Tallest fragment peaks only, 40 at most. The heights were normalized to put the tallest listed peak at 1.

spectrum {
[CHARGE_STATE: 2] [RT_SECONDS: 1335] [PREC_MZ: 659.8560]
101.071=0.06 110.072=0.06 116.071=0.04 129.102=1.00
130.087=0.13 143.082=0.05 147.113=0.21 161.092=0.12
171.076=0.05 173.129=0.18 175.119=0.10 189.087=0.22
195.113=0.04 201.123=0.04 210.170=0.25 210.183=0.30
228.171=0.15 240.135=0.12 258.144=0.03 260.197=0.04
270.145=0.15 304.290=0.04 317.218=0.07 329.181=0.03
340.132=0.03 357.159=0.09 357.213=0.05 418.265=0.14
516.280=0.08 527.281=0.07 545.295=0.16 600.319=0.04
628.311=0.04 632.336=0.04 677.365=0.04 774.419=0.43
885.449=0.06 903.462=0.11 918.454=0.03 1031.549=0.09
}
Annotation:
ion	m/z
imm(Q)	101.071
y(1)-H2O	129.102
y(1)-NH3	130.087
y(1)	147.113
a(2)	161.092
b(2)-H2O	171.076
b(2)	189.087
internal-VK	228.171
internal-KE-H2O	240.135
internal-KE	258.144
y(2)	260.197
b(3)-H2O	270.145
y(3)	317.218
internal-PMQ	357.159
internal-VKE	357.213
y(4)	418.265
y(9)^2+	516.280
b(5)-H2O	527.281
b(5)	545.295
internal-PMQTGI	628.311
y(6)	677.365
y(7)	774.419
y(8)-H2O	885.449
y(8)	903.462
y(9)	1031.549
Proposed peptide: TSVKEPMQTGIK
Estimated probability: 99%
PTMs: none
Cleavages seen: 9 of 11
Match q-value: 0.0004

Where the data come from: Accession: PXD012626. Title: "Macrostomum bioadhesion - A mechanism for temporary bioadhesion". Species of origin: Macrostomum lignano. Sample details: strain: DV1. Protein cleavage by trypsin. Instrument and fragmentation method: Q Exactive, HCD.